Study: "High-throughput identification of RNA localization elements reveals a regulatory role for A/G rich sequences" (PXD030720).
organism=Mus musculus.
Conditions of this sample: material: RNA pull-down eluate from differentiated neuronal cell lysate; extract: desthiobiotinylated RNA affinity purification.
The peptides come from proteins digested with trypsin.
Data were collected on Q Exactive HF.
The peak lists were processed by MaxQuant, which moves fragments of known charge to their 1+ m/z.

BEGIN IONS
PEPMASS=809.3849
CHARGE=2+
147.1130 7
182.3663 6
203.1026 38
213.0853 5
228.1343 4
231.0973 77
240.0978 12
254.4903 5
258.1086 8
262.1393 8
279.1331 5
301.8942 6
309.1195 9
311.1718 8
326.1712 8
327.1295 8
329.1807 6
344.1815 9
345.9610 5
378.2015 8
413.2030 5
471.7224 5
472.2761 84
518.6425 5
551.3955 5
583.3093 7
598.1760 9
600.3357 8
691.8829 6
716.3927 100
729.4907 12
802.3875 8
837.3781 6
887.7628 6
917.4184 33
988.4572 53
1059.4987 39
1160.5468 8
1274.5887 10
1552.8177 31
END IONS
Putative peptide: TELNTAADSDQPLDK [very strong]
Mods: none
Monoisotopic mass: 1616.7530 Da
Cleavages seen: 11 of 14
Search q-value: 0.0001
From protein: PAX3- and PAX7-binding protein 1 (Paxbp1, P58501)
Location: 152-166
Observed mass: 1616.755 Da
Identified fragments: y1 (147.11), a2 (203.10), b2-H2O (213.09), int LN (228.13), b2 (231.10), int AAD (258.11), y2 (262.14), int LNT-H2O (311.17), b3-H2O (326.17), int LNT (329.18), b3 (344.18), y4 (472.28), y5-NH3 (583.31), y5 (600.34), y7 (802.39), y8 (917.42), y9 (988.46), y10 (1059.50), y11 (1160.55), y12 (1274.59)